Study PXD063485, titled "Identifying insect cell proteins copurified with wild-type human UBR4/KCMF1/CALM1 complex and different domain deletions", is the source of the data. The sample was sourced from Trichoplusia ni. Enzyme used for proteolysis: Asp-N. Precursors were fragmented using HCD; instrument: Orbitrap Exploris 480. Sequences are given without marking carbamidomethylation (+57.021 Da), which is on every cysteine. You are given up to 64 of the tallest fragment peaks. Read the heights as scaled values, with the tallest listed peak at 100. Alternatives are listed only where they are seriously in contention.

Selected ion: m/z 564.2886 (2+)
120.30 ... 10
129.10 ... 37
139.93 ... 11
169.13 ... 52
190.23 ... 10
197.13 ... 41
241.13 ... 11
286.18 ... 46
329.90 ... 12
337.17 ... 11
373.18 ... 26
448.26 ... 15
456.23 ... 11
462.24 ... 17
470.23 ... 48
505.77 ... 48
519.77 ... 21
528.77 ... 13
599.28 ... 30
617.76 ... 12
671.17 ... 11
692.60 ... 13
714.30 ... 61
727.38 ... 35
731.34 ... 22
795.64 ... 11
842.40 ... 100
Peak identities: 286.18 y3 +PVA, 373.18 b3 +DTR, 470.23 b4 +P, 599.28 b5 +E, 714.30 b6 +D, 842.40 b7 +K, 519.77 b9^2 +PV, 169.13 int PV-CO, 197.13 int PV
Interpretation: DTRPEDKPVA
Estimated confidence: 0.99
Modified residues: none
Formula: C47H78N14O18
Monoisotopic mass: 1126.5619 Da
Intensity explained: 58%
Bonds covered: 6 of 9